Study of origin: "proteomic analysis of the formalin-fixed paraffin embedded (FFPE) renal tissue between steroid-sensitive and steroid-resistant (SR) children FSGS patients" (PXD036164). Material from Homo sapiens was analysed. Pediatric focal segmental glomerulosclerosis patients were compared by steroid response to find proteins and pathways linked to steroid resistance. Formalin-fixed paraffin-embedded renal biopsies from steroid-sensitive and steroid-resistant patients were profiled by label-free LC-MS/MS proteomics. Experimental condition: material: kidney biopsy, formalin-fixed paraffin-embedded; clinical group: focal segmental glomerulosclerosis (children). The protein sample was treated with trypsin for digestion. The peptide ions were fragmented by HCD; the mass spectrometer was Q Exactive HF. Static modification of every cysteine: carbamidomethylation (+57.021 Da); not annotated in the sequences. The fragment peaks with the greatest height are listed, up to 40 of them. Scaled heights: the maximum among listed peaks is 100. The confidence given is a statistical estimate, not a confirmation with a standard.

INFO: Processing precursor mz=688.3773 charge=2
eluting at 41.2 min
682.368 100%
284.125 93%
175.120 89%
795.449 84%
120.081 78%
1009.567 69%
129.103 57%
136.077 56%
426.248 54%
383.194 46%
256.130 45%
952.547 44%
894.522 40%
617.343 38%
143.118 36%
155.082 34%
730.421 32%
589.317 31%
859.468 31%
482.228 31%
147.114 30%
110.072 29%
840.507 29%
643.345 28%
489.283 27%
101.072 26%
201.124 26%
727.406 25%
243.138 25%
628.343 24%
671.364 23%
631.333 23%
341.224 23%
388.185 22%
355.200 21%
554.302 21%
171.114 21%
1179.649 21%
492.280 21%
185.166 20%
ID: (fo)-GLPGEVLGAQPGPR (favoured)
Neutral mass: 1374.740 Da
What each peak is:
- y1, 175.120
- y4, 426.248
- y5, 554.302
- y7, 682.368
- y8, 795.449
- y9, 894.522
- y12^2, 589.317
- b5, 482.228
- a2, 171.114
- PGE internal, 284.125
- PGEV internal, 383.194
- immonium Q, 101.072